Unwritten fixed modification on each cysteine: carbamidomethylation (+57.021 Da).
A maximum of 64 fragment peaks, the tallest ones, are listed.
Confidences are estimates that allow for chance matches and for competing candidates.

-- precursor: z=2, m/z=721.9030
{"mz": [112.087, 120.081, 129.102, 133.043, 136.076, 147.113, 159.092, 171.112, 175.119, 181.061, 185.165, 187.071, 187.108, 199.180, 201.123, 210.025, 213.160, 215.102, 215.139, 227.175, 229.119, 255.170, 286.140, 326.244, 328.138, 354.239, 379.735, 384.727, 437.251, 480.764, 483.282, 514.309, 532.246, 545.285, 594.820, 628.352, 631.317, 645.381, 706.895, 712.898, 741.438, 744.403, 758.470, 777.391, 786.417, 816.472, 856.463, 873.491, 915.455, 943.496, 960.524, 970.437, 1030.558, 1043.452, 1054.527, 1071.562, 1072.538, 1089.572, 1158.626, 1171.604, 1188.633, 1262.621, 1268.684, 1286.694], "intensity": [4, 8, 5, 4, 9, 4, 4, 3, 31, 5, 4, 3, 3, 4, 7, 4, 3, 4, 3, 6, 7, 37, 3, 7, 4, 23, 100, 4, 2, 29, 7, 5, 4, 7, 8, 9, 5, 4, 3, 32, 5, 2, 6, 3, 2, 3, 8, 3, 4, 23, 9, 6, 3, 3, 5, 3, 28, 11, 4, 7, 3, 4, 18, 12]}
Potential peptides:
* (fo)-LLVESDINSIRR - 85%
* other - 15%
Mods: formylation on the N-terminus
Elemental formula: C61H107N19O21
Calculated monoisotopic mass: 1441.7889 Da
Precursor mass error: +1.8 ppm
Intensity explained: 77%
Bond coverage: 7 of 11
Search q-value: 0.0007
Taxon: Homo sapiens
Observed mass: 1441.791 Da
Residues the ladder does not order: L1-L2, N8-R11
Matched peaks: {"112.087": "Imm-R-NH3", "175.119": "y1", "185.165": "internal LV-CO", "201.123": "internal SI", "213.160": "internal LV", "227.175": "a2", "229.119": "internal VE", "255.170": "b2", "326.244": "a3", "354.239": "b3", "379.735": "y6^2", "437.251": "y7^2", "480.764": "y8^2", "483.282": "b4", "514.309": "y4-NH3", "545.285": "y9^2", "594.820": "y10^2", "628.352": "y5-NH3", "645.381": "y5", "712.898": "precursor-H2O^2", "741.438": "y6-NH3", "758.470": "y6", "856.463": "y7-NH3", "873.491": "y7", "943.496": "y8-NH3", "960.524": "y8", "1071.562": "y9-H2O", "1072.538": "y9-NH3", "1089.572": "y9", "1171.604": "y10-NH3", "1188.633": "y10", "1268.684": "b11"}

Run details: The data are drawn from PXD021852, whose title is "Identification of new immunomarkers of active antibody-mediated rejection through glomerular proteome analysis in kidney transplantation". Organism: Homo sapiens. Sample conditions: material: laser-microdissected glomeruli from FFPE kidney allograft biopsy. The peptides come from proteins digested with trypsin. Instrument: Orbitrap Fusion Lumos.